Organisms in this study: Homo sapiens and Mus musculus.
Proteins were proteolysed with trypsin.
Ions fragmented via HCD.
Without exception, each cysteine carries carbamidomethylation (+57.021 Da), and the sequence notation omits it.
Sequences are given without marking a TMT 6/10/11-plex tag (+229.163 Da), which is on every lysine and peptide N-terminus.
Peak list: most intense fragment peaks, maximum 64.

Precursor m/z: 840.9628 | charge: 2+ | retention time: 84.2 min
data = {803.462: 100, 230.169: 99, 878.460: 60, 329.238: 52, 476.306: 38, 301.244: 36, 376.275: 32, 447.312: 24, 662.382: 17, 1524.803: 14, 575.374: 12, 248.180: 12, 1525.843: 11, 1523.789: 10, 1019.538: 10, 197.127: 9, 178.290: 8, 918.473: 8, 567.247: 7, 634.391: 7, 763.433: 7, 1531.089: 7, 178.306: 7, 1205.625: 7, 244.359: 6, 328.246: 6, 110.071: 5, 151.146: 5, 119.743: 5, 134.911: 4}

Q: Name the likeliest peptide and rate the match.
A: VFWTDPMQAK
Confidence: 99%

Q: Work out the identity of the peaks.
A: 230.17 = intact tag; 301.24 = a1; 329.24 = b1; 376.28 = y1; 447.31 = y2; 476.31 = b2; 575.37 = y3; 634.39 = a3; 662.38 = b3; 763.43 = b4; 803.46 = y5; 878.46 = b5; 1019.54 = y7; 1205.63 = y8